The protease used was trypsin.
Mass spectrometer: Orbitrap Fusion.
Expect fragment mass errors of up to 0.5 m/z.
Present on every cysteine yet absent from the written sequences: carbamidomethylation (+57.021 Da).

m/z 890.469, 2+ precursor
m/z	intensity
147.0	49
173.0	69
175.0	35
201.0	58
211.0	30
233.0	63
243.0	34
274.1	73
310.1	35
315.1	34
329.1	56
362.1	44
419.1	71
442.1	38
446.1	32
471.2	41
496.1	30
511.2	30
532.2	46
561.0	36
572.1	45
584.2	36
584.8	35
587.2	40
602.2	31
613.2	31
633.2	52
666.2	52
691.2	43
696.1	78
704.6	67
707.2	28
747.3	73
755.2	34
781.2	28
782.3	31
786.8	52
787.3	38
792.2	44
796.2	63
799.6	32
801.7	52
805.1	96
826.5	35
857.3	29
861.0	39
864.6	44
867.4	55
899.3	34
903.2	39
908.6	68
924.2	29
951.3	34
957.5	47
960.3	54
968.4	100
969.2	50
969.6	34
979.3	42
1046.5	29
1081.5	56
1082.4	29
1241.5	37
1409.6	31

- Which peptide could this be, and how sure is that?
  SIIGPACITAYTIGSQK
Certainty: 99%

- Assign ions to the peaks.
  y1+ (147.0), a2+ (173.0), b2+ (201.0), y3+ (362.1), y4+ (419.1), y5+ (532.2), y6+ (633.2), y15-H2O++ (781.2), y7+ (796.2), y8+ (867.4), y9+ (968.4), y10+ (1081.5), y10+ isotope (1082.4), y11+ (1241.5), y13+ (1409.6)

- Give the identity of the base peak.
  That peak, m/z 968.4, is y9+: the last 9 residues (TAYTIGSQK), charge 1+.

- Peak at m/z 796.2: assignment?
  The peak at m/z 796.2 is assigned to y7+, which represents the last 7 residues (YTIGSQK), charge 1+.